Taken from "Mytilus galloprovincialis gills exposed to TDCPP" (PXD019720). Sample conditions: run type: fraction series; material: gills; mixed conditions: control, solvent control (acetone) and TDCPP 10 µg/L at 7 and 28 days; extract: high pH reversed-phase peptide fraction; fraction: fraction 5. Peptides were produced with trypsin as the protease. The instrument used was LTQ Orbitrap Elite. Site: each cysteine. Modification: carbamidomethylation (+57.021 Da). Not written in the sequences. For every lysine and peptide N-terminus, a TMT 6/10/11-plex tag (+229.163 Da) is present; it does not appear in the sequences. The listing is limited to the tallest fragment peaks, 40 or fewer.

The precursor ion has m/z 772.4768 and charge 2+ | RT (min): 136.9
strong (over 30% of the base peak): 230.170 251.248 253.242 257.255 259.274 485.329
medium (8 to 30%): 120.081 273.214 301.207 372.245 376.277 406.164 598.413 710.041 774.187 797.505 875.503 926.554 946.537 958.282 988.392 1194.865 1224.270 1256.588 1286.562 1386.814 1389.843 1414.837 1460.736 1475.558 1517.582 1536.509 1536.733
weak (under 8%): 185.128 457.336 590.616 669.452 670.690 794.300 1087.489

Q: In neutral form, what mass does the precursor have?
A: 1542.939 Da [(m/z − 1.00728) × 2].

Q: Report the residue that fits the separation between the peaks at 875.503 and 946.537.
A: For a gap of 71.034, the match is alanine (A), with residue mass 71.037.

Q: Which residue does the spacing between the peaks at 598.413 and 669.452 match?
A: They sit 71.039 apart, and that matches alanine (A) (residue mass 71.037).

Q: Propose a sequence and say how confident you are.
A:
* AALLAQEIEK, probability 0.99

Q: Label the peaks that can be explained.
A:
mz,ion
376.277,y(1)
875.503,y(5)
946.537,y(6)
301.207,b(1)
372.245,b(2)
485.329,b(3)
598.413,b(4)
669.452,b(5)
797.505,b(6)
926.554,b(7)
273.214,a(1)
457.336,a(3)
230.170,whole tag